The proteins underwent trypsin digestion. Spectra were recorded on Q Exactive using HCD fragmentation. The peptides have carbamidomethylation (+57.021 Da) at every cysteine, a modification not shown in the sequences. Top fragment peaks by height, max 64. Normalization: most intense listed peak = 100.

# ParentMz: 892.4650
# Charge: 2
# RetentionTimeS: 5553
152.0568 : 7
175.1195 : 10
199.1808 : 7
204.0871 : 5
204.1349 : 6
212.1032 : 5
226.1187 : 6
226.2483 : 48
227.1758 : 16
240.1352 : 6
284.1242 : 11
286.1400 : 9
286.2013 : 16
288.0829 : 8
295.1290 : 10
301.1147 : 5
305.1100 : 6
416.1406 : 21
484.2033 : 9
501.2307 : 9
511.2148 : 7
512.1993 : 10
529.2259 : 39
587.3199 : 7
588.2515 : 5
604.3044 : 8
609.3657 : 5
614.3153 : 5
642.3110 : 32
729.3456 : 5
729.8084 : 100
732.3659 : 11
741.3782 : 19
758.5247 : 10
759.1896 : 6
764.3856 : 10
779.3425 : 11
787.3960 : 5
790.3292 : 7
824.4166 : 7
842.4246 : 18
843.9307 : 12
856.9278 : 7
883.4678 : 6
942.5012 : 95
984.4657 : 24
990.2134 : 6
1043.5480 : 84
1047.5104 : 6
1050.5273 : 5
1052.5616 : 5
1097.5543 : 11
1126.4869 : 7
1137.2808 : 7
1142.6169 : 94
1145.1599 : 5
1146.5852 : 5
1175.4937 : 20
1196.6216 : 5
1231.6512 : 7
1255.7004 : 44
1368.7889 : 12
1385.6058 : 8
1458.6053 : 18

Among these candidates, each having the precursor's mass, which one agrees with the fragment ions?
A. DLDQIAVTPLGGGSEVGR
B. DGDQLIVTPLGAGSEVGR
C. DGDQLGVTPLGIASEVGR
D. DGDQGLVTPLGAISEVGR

DGDQLIVTPLGAGSEVGR, candidate B.

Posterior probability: 99%
Fragment annotation: y1 at 175.12, y6 at 604.30, y8 at 732.37, y10 at 942.50, y11 at 1043.55, y12 at 1142.62, y13 at 1255.70, y14 at 1368.79, b3 at 288.08, b4 at 416.14, b5 at 529.23, b6 at 642.31, b7 at 741.38, b8 at 842.42, b10 at 1052.56, b5-H2O at 511.21, b5-NH3 at 512.20, b8-H2O at 824.42, a5 at 501.23, a6 at 614.32, int(LI-CO) at 199.18, int(LI) at 227.18, int(EVG) at 286.14, int(GDQ) at 301.11